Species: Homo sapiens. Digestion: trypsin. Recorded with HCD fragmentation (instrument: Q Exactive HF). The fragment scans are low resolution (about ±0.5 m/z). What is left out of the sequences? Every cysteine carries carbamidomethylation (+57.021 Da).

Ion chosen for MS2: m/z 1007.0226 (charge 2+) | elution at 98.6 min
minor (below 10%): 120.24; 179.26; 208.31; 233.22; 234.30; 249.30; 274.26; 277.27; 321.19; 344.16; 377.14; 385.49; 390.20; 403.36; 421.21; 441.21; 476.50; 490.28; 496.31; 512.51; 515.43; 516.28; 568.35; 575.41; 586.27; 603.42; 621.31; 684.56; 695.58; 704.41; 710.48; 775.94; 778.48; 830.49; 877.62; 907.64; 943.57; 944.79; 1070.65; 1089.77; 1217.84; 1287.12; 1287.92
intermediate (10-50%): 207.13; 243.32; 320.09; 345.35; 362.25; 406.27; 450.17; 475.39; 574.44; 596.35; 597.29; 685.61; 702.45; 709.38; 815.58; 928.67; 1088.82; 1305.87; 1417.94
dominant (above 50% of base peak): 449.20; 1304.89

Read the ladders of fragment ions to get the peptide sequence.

Precursor: m/z 1007.0226; charge: 2+; neutral mass: 2012.031 Da.

y series | from C-terminus | start H2O + H+ (19.018):
y2 234.30: +215.28 = a gap that could be K/Q + S, or N + T
y3 362.25: +127.95 = K/Q
y4 475.39: +113.14 = L/I
y5 574.44: +99.05 = V
y6 702.45: +128.01 = K/Q
y7 815.58: +113.13 = L/I
y8 928.67: +113.09 = L/I
y9 1088.82: +160.15 = C(+57.02)
y10 1217.84: +129.02 = E
y11 1304.89: +87.05 = S
y12 1417.94: +113.05 = L/I
Beyond the last y ion, up to the whole peptide (MH+): 595.10 = a gap that this step does not resolve

Reading the b ions from the N-terminus, with a proton (1.007) as the start:
b? 207.13: +206.12 = a gap that this step does not resolve
b? 320.09: +112.96 = L/I
b? 449.20: +129.11 = E
b? 596.35: +147.15 = F
b? 709.38: +113.03 = L/I

Reading, N- to C-terminus: [206.12 Da]LEFLSECLL(K/Q)VL(K/Q)[215.28 Da] (unresolved stretches are given as masses). L is written for L/I.

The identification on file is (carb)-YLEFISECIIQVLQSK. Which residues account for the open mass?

The gap of 206.12 is (carb)-Y, calculated 206.069.
The gap of 215.28 is SK, calculated 215.127.
The whole peptide comes to 2012.029 Da, against 2012.031 measured.

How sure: fairly high
Ion assignments:
120.24,Imm-F
179.26,a1
207.13,b1
234.30,y2
320.09,b2
345.35,y3-NH3
362.25,y3
421.21,a3
449.20,b3
450.17,b3 13C
475.39,y4
476.50,y4 13C
568.35,a4
574.44,y5
575.41,y5 13C
596.35,b4
597.29,b4 13C
684.56,y6-H2O
702.45,y6
709.38,b5
710.48,b5 13C
778.48,b6-H2O
815.58,y7
907.64,b7-H2O
928.67,y8
1070.65,y9-H2O
1088.82,y9
1089.77,y9 13C
1217.84,y10
1304.89,y11
1305.87,y11 13C
1417.94,y12